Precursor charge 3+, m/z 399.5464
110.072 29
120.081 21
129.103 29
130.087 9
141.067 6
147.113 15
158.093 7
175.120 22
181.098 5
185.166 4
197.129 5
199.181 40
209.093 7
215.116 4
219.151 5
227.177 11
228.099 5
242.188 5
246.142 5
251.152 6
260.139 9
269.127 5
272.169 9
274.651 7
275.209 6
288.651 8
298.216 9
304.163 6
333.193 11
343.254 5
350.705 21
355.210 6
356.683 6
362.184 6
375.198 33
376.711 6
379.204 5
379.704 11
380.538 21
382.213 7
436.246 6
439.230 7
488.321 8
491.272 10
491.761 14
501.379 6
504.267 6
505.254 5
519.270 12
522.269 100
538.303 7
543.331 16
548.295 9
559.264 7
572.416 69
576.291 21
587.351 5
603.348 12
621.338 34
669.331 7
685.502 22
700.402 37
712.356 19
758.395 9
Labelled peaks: 110.072 -> H immonium, 120.081 -> F immonium, 158.093 -> y1-NH3, 175.120 -> y1, 269.127 -> internal GT(-h2o)Q, 288.651 -> b6^2+, 304.163 -> y2, 375.198 -> y3, 379.704 -> y6^2+, 380.538 -> y10^3+, 382.213 -> internal GT(-h2o)QL, 436.246 -> y7^2+, 439.230 -> b5, 491.272 -> y8-H2O^2+, 491.761 -> y8-NH3^2+, 522.269 -> y4, 548.295 -> a6, 559.264 -> b6-NH3, 576.291 -> b6, 621.338 -> y5, 758.395 -> y6
Peptide call: GGT(-h2o)QLHVFAER
P(correct): 0.80
Also possible: none
Neutral mass: 1195.617 Da

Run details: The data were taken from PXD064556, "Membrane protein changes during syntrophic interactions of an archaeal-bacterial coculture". The study covers Nitratidesulfovibrio vulgaris str. Hildenborough and Methanococcus maripaludis S2. Recorded for this sample: material: whole cells; medium: CCMA medium, anaerobic, 37 °C; time: stationary phase. Enzyme: trypsin. Peptides were fragmented with HCD and the spectra were recorded on Orbitrap Exploris 480.